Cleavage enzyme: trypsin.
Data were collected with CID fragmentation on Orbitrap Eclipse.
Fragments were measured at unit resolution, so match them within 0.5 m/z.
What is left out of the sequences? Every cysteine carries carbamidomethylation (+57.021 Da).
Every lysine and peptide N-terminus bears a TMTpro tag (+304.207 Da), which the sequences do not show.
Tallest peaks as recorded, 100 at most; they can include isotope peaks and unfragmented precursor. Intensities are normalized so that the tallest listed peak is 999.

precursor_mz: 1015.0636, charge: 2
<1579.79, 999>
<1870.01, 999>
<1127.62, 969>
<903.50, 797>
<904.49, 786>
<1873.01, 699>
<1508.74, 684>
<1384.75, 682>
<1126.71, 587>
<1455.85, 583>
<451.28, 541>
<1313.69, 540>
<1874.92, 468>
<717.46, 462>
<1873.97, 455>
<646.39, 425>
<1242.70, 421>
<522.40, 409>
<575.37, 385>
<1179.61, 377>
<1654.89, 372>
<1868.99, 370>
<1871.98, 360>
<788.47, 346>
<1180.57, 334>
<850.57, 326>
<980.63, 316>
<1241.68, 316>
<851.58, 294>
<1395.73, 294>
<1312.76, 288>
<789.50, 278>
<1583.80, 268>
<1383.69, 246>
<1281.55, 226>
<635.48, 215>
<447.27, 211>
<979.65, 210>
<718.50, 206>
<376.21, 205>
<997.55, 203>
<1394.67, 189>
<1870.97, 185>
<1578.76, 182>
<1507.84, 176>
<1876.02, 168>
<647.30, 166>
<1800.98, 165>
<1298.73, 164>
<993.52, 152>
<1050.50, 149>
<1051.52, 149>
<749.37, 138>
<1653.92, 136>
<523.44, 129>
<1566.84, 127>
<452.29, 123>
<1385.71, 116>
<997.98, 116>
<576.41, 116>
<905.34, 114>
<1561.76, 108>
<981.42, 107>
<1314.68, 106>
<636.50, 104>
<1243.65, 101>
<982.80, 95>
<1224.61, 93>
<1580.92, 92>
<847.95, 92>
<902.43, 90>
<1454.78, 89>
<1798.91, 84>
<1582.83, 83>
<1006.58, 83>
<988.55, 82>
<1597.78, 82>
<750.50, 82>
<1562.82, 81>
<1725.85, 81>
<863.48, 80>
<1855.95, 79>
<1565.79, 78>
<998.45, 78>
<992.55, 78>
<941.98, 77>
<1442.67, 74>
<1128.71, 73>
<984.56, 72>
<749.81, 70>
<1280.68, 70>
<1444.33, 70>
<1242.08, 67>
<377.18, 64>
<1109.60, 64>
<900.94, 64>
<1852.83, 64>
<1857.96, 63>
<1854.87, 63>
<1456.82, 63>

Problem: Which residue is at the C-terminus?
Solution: It is lysine (K).

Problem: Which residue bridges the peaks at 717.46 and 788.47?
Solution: For a gap of 71.01, the match is alanine (A), with residue mass 71.04.

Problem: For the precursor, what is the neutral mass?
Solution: Take the m/z, subtract 1.00728, multiply what remains by 2, and you get 2028.113 Da.

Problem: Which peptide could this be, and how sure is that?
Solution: AAQAAADFETNLAK (confidence 0.99)

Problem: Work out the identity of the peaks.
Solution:
  376.21 b1
  377.18 b1 isotope
  447.27 b2
  451.28 y1
  452.29 y1 isotope
  522.40 y2
  523.44 y2 isotope
  575.37 b3
  576.41 b3 isotope
  635.48 y3
  636.50 y3 isotope
  646.39 b4
  647.30 b4 isotope
  717.46 b5
  718.50 b5 isotope
  749.37 y4
  788.47 b6
  850.57 y5
  903.50 b7
  979.65 y6
  1050.50 b8
  1109.60 y7-NH3
  1126.71 y7
  1179.61 b9
  1180.57 b9 isotope
  1224.61 y8-NH3
  1241.68 y8
  1280.68 b10
  1312.76 y9
  1383.69 y10
  1394.67 b11
  1454.78 y11
  1507.84 b12
  1561.76 b13-NH3
  1562.82 b13-NH3 isotope
  1565.79 y12-NH3
  1578.76 b13
  1582.83 y12
  1653.92 y13

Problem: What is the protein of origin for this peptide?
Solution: Cellulose-binding protein (J4032_07335, A0ABY3WIB8), residues 170 to 183 (not unique: other genes encoding it, 1).